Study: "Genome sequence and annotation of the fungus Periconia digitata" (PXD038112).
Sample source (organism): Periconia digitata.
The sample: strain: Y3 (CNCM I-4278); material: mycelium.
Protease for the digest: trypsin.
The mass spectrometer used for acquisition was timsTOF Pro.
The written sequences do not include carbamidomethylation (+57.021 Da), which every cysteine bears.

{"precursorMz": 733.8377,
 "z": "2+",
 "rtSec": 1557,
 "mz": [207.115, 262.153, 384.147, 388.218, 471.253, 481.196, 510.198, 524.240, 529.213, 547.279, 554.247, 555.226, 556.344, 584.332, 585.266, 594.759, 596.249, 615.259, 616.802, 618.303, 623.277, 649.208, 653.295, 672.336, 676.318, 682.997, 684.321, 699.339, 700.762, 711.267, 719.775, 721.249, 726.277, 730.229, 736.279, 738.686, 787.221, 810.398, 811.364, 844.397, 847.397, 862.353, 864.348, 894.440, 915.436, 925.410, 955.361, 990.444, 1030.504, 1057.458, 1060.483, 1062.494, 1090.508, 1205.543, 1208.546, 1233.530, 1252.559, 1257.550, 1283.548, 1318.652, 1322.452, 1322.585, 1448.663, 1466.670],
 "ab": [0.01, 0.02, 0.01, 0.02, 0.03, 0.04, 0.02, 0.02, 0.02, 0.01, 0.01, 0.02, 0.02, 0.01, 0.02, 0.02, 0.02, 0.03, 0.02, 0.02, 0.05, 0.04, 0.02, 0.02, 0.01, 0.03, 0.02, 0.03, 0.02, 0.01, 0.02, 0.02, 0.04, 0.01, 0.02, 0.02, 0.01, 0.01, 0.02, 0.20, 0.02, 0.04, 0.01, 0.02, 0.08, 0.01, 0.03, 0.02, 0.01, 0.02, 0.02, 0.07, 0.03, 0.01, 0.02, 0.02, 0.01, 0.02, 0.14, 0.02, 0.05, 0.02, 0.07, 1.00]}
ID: AADFFAPEETGPSK
Confidence: 0.90
Chemical formula: C66H95N15O23 | Intensity explained: 54% | Backbone bonds with an ion: 6 of 13 | Protein: RNA helicase (PDIGIT_LOCUS9557, A0A9W4XWR7) | Position in protein: 269-282 | Organism: Periconia digitata | Neutral mass: 1465.661 Da | Stretches of unproven order: A1-F4, P7-E8, E9-T10, G11-P12, S13-K14
Fragment assignments: 388.218 is y4, 471.253 is y5-H2O, 618.303 is y6, 623.277 is b6, 844.397 is y8, 915.436 is y9, 1062.494 is y10, 1205.543 is a12, 1233.530 is b12, 1466.670 is precursor